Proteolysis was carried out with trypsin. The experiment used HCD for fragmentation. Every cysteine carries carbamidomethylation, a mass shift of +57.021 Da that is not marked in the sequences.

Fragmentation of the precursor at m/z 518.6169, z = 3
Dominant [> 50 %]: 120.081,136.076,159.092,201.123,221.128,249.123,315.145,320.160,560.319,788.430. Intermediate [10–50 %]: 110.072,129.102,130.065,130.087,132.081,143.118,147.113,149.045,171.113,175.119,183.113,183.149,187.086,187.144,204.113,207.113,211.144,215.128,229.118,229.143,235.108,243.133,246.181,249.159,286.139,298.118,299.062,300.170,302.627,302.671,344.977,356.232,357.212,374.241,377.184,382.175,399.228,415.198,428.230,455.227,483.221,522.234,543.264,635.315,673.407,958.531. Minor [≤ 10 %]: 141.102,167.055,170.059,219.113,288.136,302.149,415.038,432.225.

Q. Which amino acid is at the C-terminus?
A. Residue: lysine (K).

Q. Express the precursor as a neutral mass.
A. (m/z − 1.00728) × 3 = 1552.829 Da.

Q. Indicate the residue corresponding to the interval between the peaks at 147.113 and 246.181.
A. Observed 99.068, residue mass 99.068, matched to valine (V).

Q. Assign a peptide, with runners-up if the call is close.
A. {"TFAYIGLDLWQVK": "99%"}

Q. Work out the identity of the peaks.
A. 147.113 y1, 246.181 y2, 374.241 y3, 560.319 y4, 673.407 y5, 788.430 y6, 958.531 y8, 249.123 b2, 320.160 b3, 483.221 b4, 129.102 y1-H2O, 130.087 y1-NH3, 356.232 y3-H2O, 357.212 y3-NH3, 302.149 b3-H2O, 635.315 b6-H2O, 221.128 a2, 455.227 a4, 143.118 internal IG-CO, 171.113 internal IG, 201.123 internal LD-CO, 207.113 internal AY-CO, 219.113 internal FA, 229.118 internal LD, 235.108 internal AY, 286.139 internal GLD, 300.170 internal LW, 315.145 internal WQ, 382.175 internal FAY, 415.198 internal DLW, 428.230 internal LWQ, 120.081 imm F, 136.076 imm Y, 159.092 imm W

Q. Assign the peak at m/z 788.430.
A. Ion y6 is the peak at m/z 788.430: the last 6 residues (DLWQVK), charge 1+.